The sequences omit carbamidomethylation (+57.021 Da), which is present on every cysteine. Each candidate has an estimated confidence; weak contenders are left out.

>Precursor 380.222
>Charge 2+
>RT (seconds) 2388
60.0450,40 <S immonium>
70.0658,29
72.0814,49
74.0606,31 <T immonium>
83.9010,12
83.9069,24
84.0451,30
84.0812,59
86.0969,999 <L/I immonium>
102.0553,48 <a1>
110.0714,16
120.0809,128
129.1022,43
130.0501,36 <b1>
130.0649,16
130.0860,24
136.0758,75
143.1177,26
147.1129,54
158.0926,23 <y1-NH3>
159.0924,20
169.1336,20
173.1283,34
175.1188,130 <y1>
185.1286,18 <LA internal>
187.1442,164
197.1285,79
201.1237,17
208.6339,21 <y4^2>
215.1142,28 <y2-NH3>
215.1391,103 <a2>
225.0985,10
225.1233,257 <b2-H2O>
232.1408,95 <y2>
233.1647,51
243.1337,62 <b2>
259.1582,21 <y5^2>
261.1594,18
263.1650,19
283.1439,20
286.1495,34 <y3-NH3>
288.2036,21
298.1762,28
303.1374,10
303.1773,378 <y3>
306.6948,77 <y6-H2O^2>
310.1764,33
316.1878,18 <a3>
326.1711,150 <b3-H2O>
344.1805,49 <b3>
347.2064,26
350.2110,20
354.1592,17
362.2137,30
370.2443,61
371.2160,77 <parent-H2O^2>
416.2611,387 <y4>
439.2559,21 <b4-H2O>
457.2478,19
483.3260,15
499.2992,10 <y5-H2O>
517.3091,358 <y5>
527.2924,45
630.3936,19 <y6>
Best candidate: [+42.0106]-SLTLAGR
Assignment confidence: very strong
Modifications: acetylation on the N-terminus | Chemical formula: C32H58N10O11 | Monoisotopic mass: 758.4287 Da | Matched intensity: 72% | Bond coverage: 6 of 6 | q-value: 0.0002 | Protein's organism: Psylliodes chrysocephalus | Stretches of unproven order: none

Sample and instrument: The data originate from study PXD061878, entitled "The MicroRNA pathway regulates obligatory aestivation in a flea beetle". The material is from Psylliodes chrysocephalus. Sample conditions: material: whole body, adult females (pool of 4). The digestion used trypsin. Acquisition details: instrument Q Exactive, fragmentation HCD.